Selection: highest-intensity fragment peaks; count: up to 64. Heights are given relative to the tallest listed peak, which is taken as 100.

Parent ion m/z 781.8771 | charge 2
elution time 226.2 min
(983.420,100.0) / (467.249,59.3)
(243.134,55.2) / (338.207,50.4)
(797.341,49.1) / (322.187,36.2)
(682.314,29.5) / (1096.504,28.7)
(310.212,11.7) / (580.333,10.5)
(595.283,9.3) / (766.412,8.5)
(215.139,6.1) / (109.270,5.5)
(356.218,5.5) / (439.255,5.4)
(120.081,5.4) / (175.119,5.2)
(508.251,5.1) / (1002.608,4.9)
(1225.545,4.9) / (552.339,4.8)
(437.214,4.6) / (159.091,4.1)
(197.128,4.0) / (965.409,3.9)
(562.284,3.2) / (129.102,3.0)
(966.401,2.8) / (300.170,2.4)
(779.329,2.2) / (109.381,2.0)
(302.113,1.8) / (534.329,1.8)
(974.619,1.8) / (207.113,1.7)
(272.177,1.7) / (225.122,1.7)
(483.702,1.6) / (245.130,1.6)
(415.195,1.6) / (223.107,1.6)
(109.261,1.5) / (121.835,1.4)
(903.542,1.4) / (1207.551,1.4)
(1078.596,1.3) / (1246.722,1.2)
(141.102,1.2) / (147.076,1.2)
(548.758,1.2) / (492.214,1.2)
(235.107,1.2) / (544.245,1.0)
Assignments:
  983.420 y8
  467.249 b4
  243.134 internal-LE
  338.207 b3
  797.341 y7
  322.187 y2
  682.314 y6
  1096.504 y9
  310.212 a3
  580.333 b5
  595.283 y5
  766.412 b6
  215.139 internal-LE-CO
  356.218 internal-LLE
  439.255 a4
  120.081 imm(F)
  175.119 y1
  508.251 y4
  1225.545 y10
  552.339 a5
  437.214 y3
  159.091 imm(W)
  197.128 a2
  965.409 y8-H2O
  966.401 y8-NH3
  300.170 internal-IW
  779.329 y7-H2O
  302.113 internal-WD
  207.113 b2-H2O
  272.177 internal-IW-CO
  225.122 b2
  483.702 y8-NH3++
  415.195 internal-IWD
  548.758 y9++
  492.214 y8++
Proposed sequence: (-17.03)-QLLEIWDSSADFR
Conf.: secure
PTMs: cyclisation to pyroglutamate on the N-terminus; Formula: C71H103N17O23; Mass error: -1.0 ppm; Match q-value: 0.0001

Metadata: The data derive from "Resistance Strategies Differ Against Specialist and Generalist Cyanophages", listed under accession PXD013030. Sample details: organism: Synechococcus; treatment: cyanophage infection. Cleavage enzyme: trypsin. The fragmentation method was HCD, and the measurements were made on Q Exactive.